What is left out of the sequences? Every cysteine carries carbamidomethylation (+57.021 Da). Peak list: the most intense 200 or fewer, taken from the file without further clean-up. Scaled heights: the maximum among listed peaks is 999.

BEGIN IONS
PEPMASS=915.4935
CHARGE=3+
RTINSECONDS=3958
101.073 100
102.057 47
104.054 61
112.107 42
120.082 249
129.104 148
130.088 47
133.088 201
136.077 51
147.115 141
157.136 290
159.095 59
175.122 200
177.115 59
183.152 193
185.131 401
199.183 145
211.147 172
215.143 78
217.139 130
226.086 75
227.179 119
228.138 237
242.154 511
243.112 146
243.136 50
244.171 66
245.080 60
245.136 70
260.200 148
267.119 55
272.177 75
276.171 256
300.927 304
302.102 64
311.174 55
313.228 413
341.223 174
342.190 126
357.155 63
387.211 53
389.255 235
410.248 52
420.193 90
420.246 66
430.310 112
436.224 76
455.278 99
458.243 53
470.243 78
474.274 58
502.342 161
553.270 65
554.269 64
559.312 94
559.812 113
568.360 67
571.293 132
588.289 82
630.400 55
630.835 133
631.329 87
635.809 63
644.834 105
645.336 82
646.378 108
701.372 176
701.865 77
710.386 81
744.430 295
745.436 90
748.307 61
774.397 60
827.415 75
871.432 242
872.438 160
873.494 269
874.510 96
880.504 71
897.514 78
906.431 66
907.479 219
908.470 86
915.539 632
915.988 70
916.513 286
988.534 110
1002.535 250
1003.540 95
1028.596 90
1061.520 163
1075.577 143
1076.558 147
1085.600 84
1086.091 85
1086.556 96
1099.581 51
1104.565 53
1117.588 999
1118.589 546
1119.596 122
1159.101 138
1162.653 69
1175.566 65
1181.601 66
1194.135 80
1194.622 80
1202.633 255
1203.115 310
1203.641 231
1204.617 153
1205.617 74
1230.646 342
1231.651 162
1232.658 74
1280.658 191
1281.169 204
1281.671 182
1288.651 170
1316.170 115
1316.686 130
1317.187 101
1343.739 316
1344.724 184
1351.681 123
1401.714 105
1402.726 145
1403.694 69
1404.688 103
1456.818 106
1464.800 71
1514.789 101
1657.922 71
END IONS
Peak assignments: y1 +R (175.122), y2 +T (276.171), y3 +L (389.255), y4 +L (502.342), y5 +Q (630.400), y7 +EN (873.494), y8 +E (1002.535), y10 +LD (1230.646), y11 +L (1343.739), y12 +I (1456.818), y15++ +HSL (897.514), y20++ (1159.101), y21++ +S (1202.633), y23++ +GV (1280.658), y24++ +A (1316.170), b2 +IA (185.131), b3 +G (242.154), b4 +V (341.223), b12 (1175.566), b12++ (588.289), b13 +L (1288.651), b13++ (644.834), b14 +I (1401.714), b14++ (701.372), y19-H2O++ (1076.558), y21-NH3++ (1194.135), b5-H2O (410.248), a2 (157.136), a4 (313.228), AGV internal (228.138), immonium Q (101.073), immonium E (102.057), immonium M (104.054), immonium F (120.082), b13++ M+1 (645.336), y8 M+1 (1003.540), y10 M+1 (1231.651), y10 M+2 (1232.658), y23++ M+1 (1281.169), y23++ M+2 (1281.671), b14 M+1 (1402.726)
Possible peptides: {"IAGVSFSSAMHSLILLDEENQLLTR": "99%"}
Calculated mass: 2743.4215 Da
Mass error: +13.5 ppm
Matched intensity: 39%
Species: Carnobacterium divergens
Measured neutral mass: 2743.459 Da
Residues the ladder does not order: F6-M10, H11-S12, L16-D17, E19-N20

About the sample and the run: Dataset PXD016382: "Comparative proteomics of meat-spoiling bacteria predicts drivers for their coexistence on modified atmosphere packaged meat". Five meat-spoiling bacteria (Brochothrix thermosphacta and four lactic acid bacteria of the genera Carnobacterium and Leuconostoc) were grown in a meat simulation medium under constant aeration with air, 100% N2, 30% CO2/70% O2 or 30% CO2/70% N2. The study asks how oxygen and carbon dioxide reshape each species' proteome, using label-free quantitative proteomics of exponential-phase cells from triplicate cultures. Sample details: material: bacterial cells; medium: meat simulation medium; time: exponential growth phase. The sample was digested using trypsin. Setup: Q Exactive HF-X, HCD.